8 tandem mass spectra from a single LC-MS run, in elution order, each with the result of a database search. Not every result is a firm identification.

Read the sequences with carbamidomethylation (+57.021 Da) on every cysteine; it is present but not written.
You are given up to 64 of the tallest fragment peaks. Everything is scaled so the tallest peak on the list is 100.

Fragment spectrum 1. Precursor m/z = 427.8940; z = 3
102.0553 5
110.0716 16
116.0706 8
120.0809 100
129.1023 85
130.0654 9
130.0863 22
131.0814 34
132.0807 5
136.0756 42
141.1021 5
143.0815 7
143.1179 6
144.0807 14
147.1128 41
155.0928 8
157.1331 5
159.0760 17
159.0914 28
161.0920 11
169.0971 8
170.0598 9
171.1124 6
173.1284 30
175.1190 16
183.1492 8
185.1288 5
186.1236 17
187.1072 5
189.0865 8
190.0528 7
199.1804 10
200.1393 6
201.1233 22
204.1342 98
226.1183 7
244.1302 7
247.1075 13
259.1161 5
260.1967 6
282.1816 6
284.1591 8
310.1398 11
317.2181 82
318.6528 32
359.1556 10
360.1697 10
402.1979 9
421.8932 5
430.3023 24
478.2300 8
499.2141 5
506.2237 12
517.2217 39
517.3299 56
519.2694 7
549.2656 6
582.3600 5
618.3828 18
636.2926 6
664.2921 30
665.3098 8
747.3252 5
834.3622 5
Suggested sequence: SAKDDFTSIIGK
Chance of being right: 99%
Lower-ranked matches: -
Stretches of unproven order: S1-A2, K3-D4
Peak labels:
102.0553 5 unknown
110.0716 16 unknown
116.0706 8 unknown
120.0809 100 imm. F
129.1023 85 y1-H2O
130.0654 9 unknown
130.0863 22 y1-NH3
131.0814 34 a2
132.0807 5 unknown
136.0756 42 unknown
141.1021 5 unknown
143.0815 7 unknown
143.1179 6 internal IG-CO
144.0807 14 unknown
147.1128 41 y1
155.0928 8 unknown
157.1331 5 unknown
159.0760 17 b2
159.0914 28 unknown
161.0920 11 internal TS-CO
169.0971 8 unknown
170.0598 9 unknown
171.1124 6 internal IG
173.1284 30 internal SI-CO
175.1190 16 unknown
183.1492 8 unknown
185.1288 5 unknown
186.1236 17 y2-H2O
187.1072 5 y2-NH3
189.0865 8 internal TS
190.0528 7 unknown
199.1804 10 unknown
200.1393 6 internal AK
201.1233 22 internal SI
204.1342 98 y2
226.1183 7 unknown
244.1302 7 internal KD
247.1075 13 unknown
259.1161 5 b5²⁺
260.1967 6 unknown
282.1816 6 unknown
284.1591 8 unknown
310.1398 11 unknown
317.2181 82 y3
318.6528 32 unknown
359.1556 10 internal KDD
360.1697 10 unknown
402.1979 9 b4
421.8932 5 precursor-H2O³⁺
430.3023 24 y4
478.2300 8 unknown
499.2141 5 b5-H2O
506.2237 12 internal KDDF
517.2217 39 b5
517.3299 56 y5
519.2694 7 unknown
549.2656 6 unknown
582.3600 5 unknown
618.3828 18 y6
636.2926 6 unknown
664.2921 30 b6
665.3098 8 unknown
747.3252 5 b7-H2O
834.3622 5 b8-H2O

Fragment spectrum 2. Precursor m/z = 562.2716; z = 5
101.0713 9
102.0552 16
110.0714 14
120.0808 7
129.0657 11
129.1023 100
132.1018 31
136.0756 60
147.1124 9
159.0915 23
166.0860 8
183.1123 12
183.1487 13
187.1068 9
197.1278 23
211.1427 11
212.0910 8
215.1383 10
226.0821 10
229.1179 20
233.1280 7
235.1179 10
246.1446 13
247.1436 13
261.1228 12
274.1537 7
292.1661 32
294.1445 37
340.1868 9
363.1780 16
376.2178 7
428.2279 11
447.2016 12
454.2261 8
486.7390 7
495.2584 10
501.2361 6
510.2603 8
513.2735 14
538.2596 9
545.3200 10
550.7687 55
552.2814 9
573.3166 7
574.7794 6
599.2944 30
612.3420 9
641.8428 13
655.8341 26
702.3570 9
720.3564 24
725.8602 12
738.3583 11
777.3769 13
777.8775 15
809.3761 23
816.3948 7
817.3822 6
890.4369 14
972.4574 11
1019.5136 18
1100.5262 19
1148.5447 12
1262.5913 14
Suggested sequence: EILDHFSKDIQENYGQDYVHTQK
Chance of being right: 90%
Lower-ranked matches: -
Stretches of unproven order: E1-H5, F6-Y14, G15-Q16, D17-Y18, T21-Q22
Peak labels:
101.0713 9 imm. Q
102.0552 16 a1
110.0714 14 imm. H
120.0808 7 imm. F
129.0657 11 unknown
129.1023 100 y1-H2O
132.1018 31 unknown
136.0756 60 imm. Y
147.1124 9 y1
159.0915 23 unknown
166.0860 8 unknown
183.1123 12 unknown
183.1487 13 unknown
187.1068 9 unknown
197.1278 23 unknown
211.1427 11 unknown
212.0910 8 unknown
215.1383 10 a2
226.0821 10 unknown
229.1179 20 unknown
233.1280 7 unknown
235.1179 10 unknown
246.1446 13 unknown
247.1436 13 unknown
261.1228 12 unknown
274.1537 7 unknown
292.1661 32 unknown
294.1445 37 unknown
340.1868 9 unknown
363.1780 16 unknown
376.2178 7 y3
428.2279 11 unknown
447.2016 12 unknown
454.2261 8 unknown
486.7390 7 unknown
495.2584 10 y4-H2O
501.2361 6 y8-NH3²⁺
510.2603 8 unknown
513.2735 14 y4
538.2596 9 y9²⁺
545.3200 10 unknown
550.7687 55 unknown
552.2814 9 unknown
573.3166 7 unknown
574.7794 6 unknown
599.2944 30 unknown
612.3420 9 y5
641.8428 13 unknown
655.8341 26 unknown
702.3570 9 unknown
720.3564 24 unknown
725.8602 12 unknown
738.3583 11 unknown
777.3769 13 unknown
777.8775 15 unknown
809.3761 23 unknown
816.3948 7 unknown
817.3822 6 unknown
890.4369 14 y7
972.4574 11 unknown
1019.5136 18 unknown
1100.5262 19 y18²⁺
1148.5447 12 unknown
1262.5913 14 unknown

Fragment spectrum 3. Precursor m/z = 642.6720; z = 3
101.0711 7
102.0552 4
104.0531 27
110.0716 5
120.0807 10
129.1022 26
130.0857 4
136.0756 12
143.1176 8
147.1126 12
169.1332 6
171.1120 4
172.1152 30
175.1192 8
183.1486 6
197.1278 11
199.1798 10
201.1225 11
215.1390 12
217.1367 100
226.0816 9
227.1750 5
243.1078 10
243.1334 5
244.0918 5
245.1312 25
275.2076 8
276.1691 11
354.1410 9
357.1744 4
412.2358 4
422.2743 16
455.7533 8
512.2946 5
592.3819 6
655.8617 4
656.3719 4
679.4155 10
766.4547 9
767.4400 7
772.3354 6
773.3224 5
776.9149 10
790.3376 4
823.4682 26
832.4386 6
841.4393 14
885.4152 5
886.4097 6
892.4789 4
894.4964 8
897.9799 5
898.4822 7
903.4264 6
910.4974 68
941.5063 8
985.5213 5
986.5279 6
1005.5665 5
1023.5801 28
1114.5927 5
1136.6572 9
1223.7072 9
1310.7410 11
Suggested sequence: MLENQSSLLSGSSGIFKK
Chance of being right: 99%
Lower-ranked matches: -
Stretches of unproven order: N4-Q5, G14-I15
Peak labels:
101.0711 7 imm. Q
102.0552 4 imm. E
104.0531 27 imm. M
110.0716 5 unknown
120.0807 10 imm. F
129.1022 26 y1-H2O
130.0857 4 y1-NH3
136.0756 12 unknown
143.1176 8 internal GI-CO
147.1126 12 y1
169.1332 6 unknown
171.1120 4 internal GI
172.1152 30 unknown
175.1192 8 unknown
183.1486 6 unknown
197.1278 11 unknown
199.1798 10 internal LL-CO
201.1225 11 internal SL
215.1390 12 internal LE-CO
217.1367 100 a2
226.0816 9 internal EN-H2O
227.1750 5 internal LL
243.1078 10 internal NQ
243.1334 5 internal LE
244.0918 5 internal EN
245.1312 25 b2
275.2076 8 y2
276.1691 11 internal FK
354.1410 9 unknown
357.1744 4 internal LEN
412.2358 4 y8²⁺
422.2743 16 y3
455.7533 8 y9²⁺
512.2946 5 y10²⁺
592.3819 6 y5
655.8617 4 y13²⁺
656.3719 4 unknown
679.4155 10 y6
766.4547 9 y7
767.4400 7 unknown
772.3354 6 b7-H2O
773.3224 5 b7-NH3
776.9149 10 y15²⁺
790.3376 4 b7
823.4682 26 y8
832.4386 6 y16-H2O²⁺
841.4393 14 y16²⁺
885.4152 5 b8-H2O
886.4097 6 unknown
892.4789 4 y9-H2O
894.4964 8 unknown
897.9799 5 y17²⁺
898.4822 7 y17²⁺ 13C
903.4264 6 b8
910.4974 68 y9
941.5063 8 unknown
985.5213 5 unknown
986.5279 6 unknown
1005.5665 5 y10-H2O
1023.5801 28 y10
1114.5927 5 unknown
1136.6572 9 y11
1223.7072 9 y12
1310.7410 11 y13

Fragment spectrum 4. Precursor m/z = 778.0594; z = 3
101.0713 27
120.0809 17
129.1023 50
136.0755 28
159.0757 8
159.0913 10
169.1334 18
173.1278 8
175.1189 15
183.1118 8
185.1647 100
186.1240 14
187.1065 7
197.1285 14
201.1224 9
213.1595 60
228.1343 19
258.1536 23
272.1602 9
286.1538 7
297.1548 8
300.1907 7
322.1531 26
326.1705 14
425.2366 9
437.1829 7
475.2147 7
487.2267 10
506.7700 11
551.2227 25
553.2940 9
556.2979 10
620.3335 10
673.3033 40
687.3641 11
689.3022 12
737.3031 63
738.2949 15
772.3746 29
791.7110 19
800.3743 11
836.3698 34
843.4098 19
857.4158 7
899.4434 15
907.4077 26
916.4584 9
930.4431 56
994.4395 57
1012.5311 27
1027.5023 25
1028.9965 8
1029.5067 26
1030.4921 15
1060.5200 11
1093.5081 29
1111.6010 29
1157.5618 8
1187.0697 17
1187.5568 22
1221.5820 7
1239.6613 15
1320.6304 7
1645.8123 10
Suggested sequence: VLSDSGKPVEVQVSAVWNDM[Oxidation]R
Chance of being right: 99%
Lower-ranked matches: -
Stretches of unproven order: V1-L2, D4-K7, P8-E10
Peak labels:
101.0713 27 imm. Q
120.0809 17 unknown
129.1023 50 unknown
136.0755 28 unknown
159.0757 8 internal SA
159.0913 10 imm. W
169.1334 18 internal PV-CO
173.1278 8 internal LS-CO
175.1189 15 y1
183.1118 8 internal LS-H2O
185.1647 100 a2
186.1240 14 internal GK
187.1065 7 internal VS
197.1285 14 internal PV
201.1224 9 internal LS
213.1595 60 b2
228.1343 19 internal VQ
258.1536 23 y2-CH4SO
272.1602 9 unknown
286.1538 7 internal VW
297.1548 8 unknown
300.1907 7 b3
322.1531 26 y2
326.1705 14 internal PVE
425.2366 9 internal PVEV
437.1829 7 y3
475.2147 7 unknown
487.2267 10 y4-CH4SO
506.7700 11 b10²⁺
551.2227 25 y4
553.2940 9 internal PVEVQ
556.2979 10 b11²⁺
620.3335 10 b12²⁺
673.3033 40 y5-CH4SO
687.3641 11 b7
689.3022 12 unknown
737.3031 63 y5
738.2949 15 unknown
772.3746 29 precursor-NH3³⁺
791.7110 19 unknown
800.3743 11 unknown
836.3698 34 y6
843.4098 19 y7-CH4SO
857.4158 7 unknown
899.4434 15 unknown
907.4077 26 y7
916.4584 9 unknown
930.4431 56 y8-CH4SO
994.4395 57 y8
1012.5311 27 b10
1027.5023 25 unknown
1028.9965 8 unknown
1029.5067 26 y9-CH4SO
1030.4921 15 unknown
1060.5200 11 y19²⁺
1093.5081 29 y9
1111.6010 29 b11
1157.5618 8 y10-CH4SO
1187.0697 17 unknown
1187.5568 22 unknown
1221.5820 7 y10
1239.6613 15 b12
1320.6304 7 y11
1645.8123 10 y14

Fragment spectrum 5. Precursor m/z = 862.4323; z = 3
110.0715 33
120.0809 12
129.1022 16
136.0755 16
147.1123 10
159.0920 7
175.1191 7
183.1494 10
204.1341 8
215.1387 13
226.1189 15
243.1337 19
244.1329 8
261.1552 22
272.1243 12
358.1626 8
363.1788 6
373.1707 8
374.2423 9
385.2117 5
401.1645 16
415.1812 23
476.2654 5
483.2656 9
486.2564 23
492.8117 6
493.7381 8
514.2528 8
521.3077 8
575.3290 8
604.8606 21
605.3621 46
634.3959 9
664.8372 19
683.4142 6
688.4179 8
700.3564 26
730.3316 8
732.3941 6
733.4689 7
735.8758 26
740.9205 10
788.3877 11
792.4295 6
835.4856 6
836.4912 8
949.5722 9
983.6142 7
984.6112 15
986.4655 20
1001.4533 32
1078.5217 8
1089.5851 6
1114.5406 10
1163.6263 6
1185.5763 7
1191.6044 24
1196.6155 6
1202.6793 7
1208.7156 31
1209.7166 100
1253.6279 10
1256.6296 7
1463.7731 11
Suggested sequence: TASGGAFVMSNVPIGPLPDQYPPNR
Chance of being right: 90%
Lower-ranked matches: CLWRPAFFLHAALPSSPQDQDK at M+1 [5%]
The evidence is split between these peptides.
Stretches of unproven order: T1-V12, P13-I14, P16-L17, P18-Y21, P22-N24
Peak labels (top candidate):
110.0715 33 unknown
120.0809 12 imm. F
129.1022 16 unknown
136.0755 16 imm. Y
147.1123 10 unknown
159.0920 7 unknown
175.1191 7 y1
183.1494 10 unknown
204.1341 8 unknown
215.1387 13 unknown
226.1189 15 unknown
243.1337 19 unknown
244.1329 8 unknown
261.1552 22 unknown
272.1243 12 unknown
358.1626 8 unknown
363.1788 6 unknown
373.1707 8 unknown
374.2423 9 unknown
385.2117 5 unknown
401.1645 16 unknown
415.1812 23 unknown
476.2654 5 unknown
483.2656 9 y4
486.2564 23 unknown
492.8117 6 unknown
493.7381 8 y8²⁺
514.2528 8 unknown
521.3077 8 unknown
575.3290 8 unknown
604.8606 21 unknown
605.3621 46 unknown
634.3959 9 unknown
664.8372 19 unknown
683.4142 6 unknown
688.4179 8 unknown
700.3564 26 unknown
730.3316 8 unknown
732.3941 6 y13²⁺
733.4689 7 unknown
735.8758 26 unknown
740.9205 10 unknown
788.3877 11 unknown
792.4295 6 unknown
835.4856 6 unknown
836.4912 8 unknown
949.5722 9 unknown
983.6142 7 unknown
984.6112 15 unknown
986.4655 20 y8
1001.4533 32 unknown
1078.5217 8 unknown
1089.5851 6 unknown
1114.5406 10 unknown
1163.6263 6 unknown
1185.5763 7 unknown
1191.6044 24 unknown
1196.6155 6 y10
1202.6793 7 unknown
1208.7156 31 unknown
1209.7166 100 unknown
1253.6279 10 y11
1256.6296 7 unknown
1463.7731 11 y13
Likely also present: IEDGVPQHLVLFLGGK (2+), giving 147.11 = y1; 204.13 = y2; 243.13 = b2; 261.16 = y3; 358.16 = b3; 374.24 = y4; 415.18 = b4; 514.25 = b5; 521.31 = y5; 634.40 = y6; 1208.72 = y11

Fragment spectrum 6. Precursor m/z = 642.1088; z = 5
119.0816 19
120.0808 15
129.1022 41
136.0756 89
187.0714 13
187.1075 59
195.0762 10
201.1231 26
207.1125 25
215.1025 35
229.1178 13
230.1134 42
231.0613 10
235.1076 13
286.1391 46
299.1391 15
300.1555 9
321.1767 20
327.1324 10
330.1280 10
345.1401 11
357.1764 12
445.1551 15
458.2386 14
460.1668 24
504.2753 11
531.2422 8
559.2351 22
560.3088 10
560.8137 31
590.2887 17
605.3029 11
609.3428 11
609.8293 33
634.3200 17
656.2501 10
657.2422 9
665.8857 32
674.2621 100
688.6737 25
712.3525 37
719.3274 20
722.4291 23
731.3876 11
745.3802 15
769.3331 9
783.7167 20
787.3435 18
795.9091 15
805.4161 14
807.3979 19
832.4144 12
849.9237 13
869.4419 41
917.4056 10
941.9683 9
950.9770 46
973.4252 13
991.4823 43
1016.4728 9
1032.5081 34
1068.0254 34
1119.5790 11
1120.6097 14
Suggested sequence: TQDDVDIADVAYYFEKDVKGESLFHSSK
Chance of being right: 99%
Lower-ranked matches: -
Stretches of unproven order: T1-Q2, K16-D17, G20-E21, S22-L23, S26-K28
Peak labels:
119.0816 19 unknown
120.0808 15 imm. F
129.1022 41 y1-H2O
136.0756 89 imm. Y
187.0714 13 internal AD
187.1075 59 internal DV-CO
195.0762 10 unknown
201.1231 26 internal SL
207.1125 25 internal AY-CO
215.1025 35 internal DV
229.1178 13 internal DI
230.1134 42 b2
231.0613 10 internal DD
235.1076 13 internal AY
286.1391 46 internal ADV
299.1391 15 unknown
300.1555 9 internal DIA
321.1767 20 y3
327.1324 10 b3-H2O
330.1280 10 internal DDV
345.1401 11 b3
357.1764 12 internal ADVA
445.1551 15 internal DDVD
458.2386 14 y4
460.1668 24 b4
504.2753 11 unknown
531.2422 8 a5
559.2351 22 b5
560.3088 10 unknown
560.8137 31 unknown
590.2887 17 unknown
605.3029 11 y5
609.3428 11 unknown
609.8293 33 y11²⁺
634.3200 17 y16³⁺
656.2501 10 b6-H2O
657.2422 9 b6-NH3
665.8857 32 unknown
674.2621 100 b6
688.6737 25 y17³⁺
712.3525 37 y18³⁺
719.3274 20 unknown
722.4291 23 unknown
731.3876 11 y13²⁺
745.3802 15 y19³⁺
769.3331 9 b7-H2O
783.7167 20 y20³⁺
787.3435 18 b7
795.9091 15 y14²⁺
805.4161 14 y7
807.3979 19 y21³⁺
832.4144 12 unknown
849.9237 13 unknown
869.4419 41 y15²⁺
917.4056 10 unknown
941.9683 9 y16-H2O²⁺
950.9770 46 y16²⁺
973.4252 13 unknown
991.4823 43 y9
1016.4728 9 unknown
1032.5081 34 y17²⁺
1068.0254 34 y18²⁺
1119.5790 11 y10
1120.6097 14 unknown

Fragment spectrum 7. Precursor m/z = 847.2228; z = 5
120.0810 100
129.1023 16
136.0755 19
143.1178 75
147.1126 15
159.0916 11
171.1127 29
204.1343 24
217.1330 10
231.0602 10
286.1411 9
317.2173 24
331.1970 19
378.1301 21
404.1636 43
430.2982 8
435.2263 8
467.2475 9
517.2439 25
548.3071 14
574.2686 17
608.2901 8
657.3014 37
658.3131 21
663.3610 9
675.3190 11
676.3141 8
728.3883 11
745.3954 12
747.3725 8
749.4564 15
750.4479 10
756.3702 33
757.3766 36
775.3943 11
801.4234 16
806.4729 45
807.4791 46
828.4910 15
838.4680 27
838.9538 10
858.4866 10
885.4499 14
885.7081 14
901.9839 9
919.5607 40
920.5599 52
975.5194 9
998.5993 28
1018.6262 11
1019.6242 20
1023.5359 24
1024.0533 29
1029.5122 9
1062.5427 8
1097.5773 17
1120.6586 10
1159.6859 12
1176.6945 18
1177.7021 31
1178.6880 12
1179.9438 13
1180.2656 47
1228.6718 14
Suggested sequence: GLDDFFPAWVNHAMHTSIFPFSLFETILRPHNYPSK
Chance of being right: 60%
Lower-ranked matches: -
Peak labels:
120.0810 100 imm. F
129.1023 16 y1-H2O
136.0755 19 imm. Y
143.1178 75 a2
147.1126 15 y1
159.0916 11 imm. W
171.1127 29 b2
204.1343 24 unknown
217.1330 10 unknown
231.0602 10 unknown
286.1411 9 b3
317.2173 24 unknown
331.1970 19 y3
378.1301 21 internal DDF
404.1636 43 unknown
430.2982 8 unknown
435.2263 8 unknown
467.2475 9 unknown
517.2439 25 unknown
548.3071 14 unknown
574.2686 17 unknown
608.2901 8 unknown
657.3014 37 unknown
658.3131 21 unknown
663.3610 9 y11²⁺
675.3190 11 unknown
676.3141 8 unknown
728.3883 11 unknown
745.3954 12 unknown
747.3725 8 unknown
749.4564 15 unknown
750.4479 10 unknown
756.3702 33 unknown
757.3766 36 unknown
775.3943 11 unknown
801.4234 16 y13²⁺
806.4729 45 unknown
807.4791 46 unknown
828.4910 15 unknown
838.4680 27 unknown
838.9538 10 unknown
858.4866 10 unknown
885.4499 14 unknown
885.7081 14 unknown
901.9839 9 unknown
919.5607 40 unknown
920.5599 52 unknown
975.5194 9 unknown
998.5993 28 unknown
1018.6262 11 unknown
1019.6242 20 unknown
1023.5359 24 y17²⁺
1024.0533 29 unknown
1029.5122 9 unknown
1062.5427 8 unknown
1097.5773 17 unknown
1120.6586 10 unknown
1159.6859 12 unknown
1176.6945 18 unknown
1177.7021 31 unknown
1178.6880 12 unknown
1179.9438 13 y30³⁺
1180.2656 47 unknown
1228.6718 14 unknown

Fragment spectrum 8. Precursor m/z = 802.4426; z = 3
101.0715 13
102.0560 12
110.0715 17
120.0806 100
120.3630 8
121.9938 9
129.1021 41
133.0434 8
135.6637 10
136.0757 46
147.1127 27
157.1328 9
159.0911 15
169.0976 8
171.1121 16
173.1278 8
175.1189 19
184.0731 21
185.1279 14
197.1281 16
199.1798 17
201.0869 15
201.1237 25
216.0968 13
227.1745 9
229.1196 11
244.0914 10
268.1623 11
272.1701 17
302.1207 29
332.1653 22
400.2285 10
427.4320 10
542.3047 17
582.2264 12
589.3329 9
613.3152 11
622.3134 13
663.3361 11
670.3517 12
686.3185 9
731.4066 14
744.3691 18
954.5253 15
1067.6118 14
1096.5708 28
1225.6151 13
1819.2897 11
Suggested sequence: M[Oxidation]ALPDLSPVVDAIIDALLAAQPR
Chance of being right: 90%
Lower-ranked matches: -
Stretches of unproven order: M1-L3, P4-S7, P8-A12, D15-L18
Peak labels:
101.0715 13 imm. Q
102.0560 12 unknown
110.0715 17 unknown
120.0806 100 unknown
120.3630 8 unknown
121.9938 9 unknown
129.1021 41 unknown
133.0434 8 unknown
135.6637 10 unknown
136.0757 46 unknown
147.1127 27 unknown
157.1328 9 unknown
159.0911 15 unknown
169.0976 8 unknown
171.1121 16 unknown
173.1278 8 unknown
175.1189 19 y1
184.0731 21 unknown
185.1279 14 unknown
197.1281 16 unknown
199.1798 17 unknown
201.0869 15 unknown
201.1237 25 unknown
216.0968 13 unknown
227.1745 9 unknown
229.1196 11 unknown
244.0914 10 unknown
268.1623 11 unknown
272.1701 17 y2
302.1207 29 unknown
332.1653 22 b3
400.2285 10 y3
427.4320 10 unknown
542.3047 17 y5
582.2264 12 unknown
589.3329 9 unknown
613.3152 11 unknown
622.3134 13 unknown
663.3361 11 unknown
670.3517 12 unknown
686.3185 9 unknown
731.4066 14 unknown
744.3691 18 b7
954.5253 15 y9
1067.6118 14 y10
1096.5708 28 unknown
1225.6151 13 b12
1819.2897 11 unknown

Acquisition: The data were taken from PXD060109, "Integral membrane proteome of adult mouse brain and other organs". The sample material stems from Mus musculus. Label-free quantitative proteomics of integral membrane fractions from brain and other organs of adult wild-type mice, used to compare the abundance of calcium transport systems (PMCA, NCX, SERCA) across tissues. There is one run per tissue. Sample conditions: genotype: wild type; material: intestine; extract: integral membrane fraction (carbonate-extracted); time: adult. Protein digestion was performed with trypsin.